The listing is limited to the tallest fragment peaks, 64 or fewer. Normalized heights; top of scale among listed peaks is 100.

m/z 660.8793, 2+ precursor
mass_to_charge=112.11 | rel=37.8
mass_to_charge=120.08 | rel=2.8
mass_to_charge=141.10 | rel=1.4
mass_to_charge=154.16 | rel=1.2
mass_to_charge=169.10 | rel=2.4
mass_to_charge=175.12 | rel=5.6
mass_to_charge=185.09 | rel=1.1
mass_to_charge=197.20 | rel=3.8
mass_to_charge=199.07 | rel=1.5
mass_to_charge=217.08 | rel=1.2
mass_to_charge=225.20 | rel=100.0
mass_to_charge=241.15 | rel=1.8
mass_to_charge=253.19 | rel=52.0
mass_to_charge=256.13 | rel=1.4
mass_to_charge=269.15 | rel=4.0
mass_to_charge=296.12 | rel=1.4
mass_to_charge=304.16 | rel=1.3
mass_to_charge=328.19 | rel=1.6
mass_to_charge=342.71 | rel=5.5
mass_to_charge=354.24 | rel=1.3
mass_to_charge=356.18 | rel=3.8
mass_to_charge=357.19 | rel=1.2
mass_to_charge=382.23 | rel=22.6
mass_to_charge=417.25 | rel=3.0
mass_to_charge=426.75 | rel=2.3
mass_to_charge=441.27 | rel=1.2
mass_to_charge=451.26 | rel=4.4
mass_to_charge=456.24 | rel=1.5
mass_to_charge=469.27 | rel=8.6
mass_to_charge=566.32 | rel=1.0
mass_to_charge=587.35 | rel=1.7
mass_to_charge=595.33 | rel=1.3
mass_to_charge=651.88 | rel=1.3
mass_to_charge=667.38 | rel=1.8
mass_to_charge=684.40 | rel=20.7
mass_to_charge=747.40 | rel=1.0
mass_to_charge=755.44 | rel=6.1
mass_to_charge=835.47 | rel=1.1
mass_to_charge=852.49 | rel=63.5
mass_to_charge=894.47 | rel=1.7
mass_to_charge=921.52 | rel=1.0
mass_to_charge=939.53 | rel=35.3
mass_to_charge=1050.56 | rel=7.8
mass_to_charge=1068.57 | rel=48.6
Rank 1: [Delta:H(2)C(2)]-LLESPAPGIIER
Assignment confidence: very likely, 85%
Calculated mass: 1319.7449 Da | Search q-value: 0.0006 | Source protein: ATP synthase subunit alpha (atpA, P27179) | Location: 129-140 | Protein's organism: Synechocystis sp. | Neutral mass: 1319.744 Da
Fragment matches: a1 112.11 | int PA-CO 141.10 | int PA 169.10 | y1 175.12 | int SP 185.09 | int ES-H2O 199.07 | int ES 217.08 | a2 225.20 | b2 253.19 | int SPA 256.13 | y2 304.16 | y6 2+ 342.71 | a3 354.24 | b3 382.23 | y3 417.25 | y8 2+ 426.75 | a4 441.27 | b4-H2O 451.26 | b4 469.27 | b5 566.32 | y5 587.35 | precursor-H2O 2+ 651.88 | y6-NH3 667.38 | y6 684.40 | y7 755.44 | y8-NH3 835.47 | y8 852.49 | y9-H2O 921.52 | y9 939.53 | y10-H2O 1050.56 | y10 1068.57

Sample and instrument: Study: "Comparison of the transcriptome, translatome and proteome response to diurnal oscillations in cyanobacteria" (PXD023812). The sample comes from Synechocystis sp. PCC 6803 substr. GT-I. Experimental condition: strain: PCC 6803 substrain GT-I; material: cells; medium: BG-11; setting: turbidostat photobioreactor, artificial day-night light regime, 7% CO2. The peptides come from proteins digested with trypsin. Instrument: Q Exactive HF, HCD.